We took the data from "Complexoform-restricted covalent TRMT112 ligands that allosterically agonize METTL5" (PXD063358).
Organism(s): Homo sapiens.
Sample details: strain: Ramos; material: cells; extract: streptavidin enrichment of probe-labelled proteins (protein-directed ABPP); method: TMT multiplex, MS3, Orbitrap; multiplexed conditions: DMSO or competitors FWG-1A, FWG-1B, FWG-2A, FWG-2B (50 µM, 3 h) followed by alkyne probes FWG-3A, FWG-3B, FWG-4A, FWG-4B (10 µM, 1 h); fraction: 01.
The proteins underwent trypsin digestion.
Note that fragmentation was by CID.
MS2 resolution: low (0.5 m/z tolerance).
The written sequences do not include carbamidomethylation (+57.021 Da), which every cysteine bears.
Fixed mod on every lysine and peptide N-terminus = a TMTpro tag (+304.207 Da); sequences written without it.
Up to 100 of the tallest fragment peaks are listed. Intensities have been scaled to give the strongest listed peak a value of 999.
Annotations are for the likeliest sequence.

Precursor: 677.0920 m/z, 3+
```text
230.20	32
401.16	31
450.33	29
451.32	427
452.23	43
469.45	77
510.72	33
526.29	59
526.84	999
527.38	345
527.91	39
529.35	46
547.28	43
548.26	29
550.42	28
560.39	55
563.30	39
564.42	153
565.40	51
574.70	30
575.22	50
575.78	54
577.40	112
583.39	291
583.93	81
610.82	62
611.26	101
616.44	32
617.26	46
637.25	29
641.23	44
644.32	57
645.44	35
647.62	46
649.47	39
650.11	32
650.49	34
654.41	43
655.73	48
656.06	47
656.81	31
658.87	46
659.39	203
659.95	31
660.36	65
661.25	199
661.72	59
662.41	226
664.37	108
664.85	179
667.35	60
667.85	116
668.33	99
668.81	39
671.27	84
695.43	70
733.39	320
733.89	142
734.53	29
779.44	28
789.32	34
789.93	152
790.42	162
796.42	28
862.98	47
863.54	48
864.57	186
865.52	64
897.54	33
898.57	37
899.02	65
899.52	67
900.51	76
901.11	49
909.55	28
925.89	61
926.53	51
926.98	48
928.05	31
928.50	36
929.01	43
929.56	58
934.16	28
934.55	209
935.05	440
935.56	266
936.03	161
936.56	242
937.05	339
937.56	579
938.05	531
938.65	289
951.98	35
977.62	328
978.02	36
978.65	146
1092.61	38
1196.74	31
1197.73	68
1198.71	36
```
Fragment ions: 451.32 y1 | 564.42 y2 | 864.57 y4 | 977.62 y5 | 1092.61 y6 | 937.56 b3 | 526.84 b4^2+ | 583.39 b5^2+ | 733.39 b7^2+ | 790.42 b8^2+ | 671.27 precursor-H2O^3+ | 452.23 y1 13C | 565.40 y2 13C | 865.52 y4 13C
Match: SKLDIWNIK 0.98
Calculated mass: 2028.2553 Da
Mass error: -0.6 ppm
Explained intensity: 33%
Backbone bonds with an ion: 5 of 8
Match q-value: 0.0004
Protein: Nesprin-2 (SYNE2, Q8WXH0)
Taxon: Homo sapiens
Order not shown by the fragments: S1-L3, W6-N7